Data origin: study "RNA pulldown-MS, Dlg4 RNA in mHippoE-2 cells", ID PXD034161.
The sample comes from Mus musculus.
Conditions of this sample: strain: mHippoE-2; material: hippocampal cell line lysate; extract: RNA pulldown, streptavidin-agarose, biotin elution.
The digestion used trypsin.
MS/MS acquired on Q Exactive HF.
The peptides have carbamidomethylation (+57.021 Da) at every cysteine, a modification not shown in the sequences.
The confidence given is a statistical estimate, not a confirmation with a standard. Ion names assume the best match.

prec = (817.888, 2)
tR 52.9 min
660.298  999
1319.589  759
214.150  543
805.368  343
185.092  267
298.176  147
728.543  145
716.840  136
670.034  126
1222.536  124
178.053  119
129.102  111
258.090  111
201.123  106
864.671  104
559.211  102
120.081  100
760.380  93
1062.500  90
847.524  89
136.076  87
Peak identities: y7 = 805.368, y10 = 1062.500, y11 = 1222.536, y12 = 1319.589, y13^2+ = 716.840, b6 = 660.298, b2-H2O = 185.092, b3-H2O = 298.176, internal IS = 201.123, internal PC = 258.090
Peptide: TTLPCSGLGISDEER, strong
PTMs: only the fixed ones
Chemical formula: C66H111N19O27S
Intensity explained: 66%
Bonds covered: 6 of 14
Source protein: NFX1-type zinc finger-containing protein 1 (Znfx1, Q8R151)
Residues: 1809-1823
Species: Mus musculus
Precursor neutral mass: 1633.761 Da
Residues the ladder does not order: G7-L8, G9-R15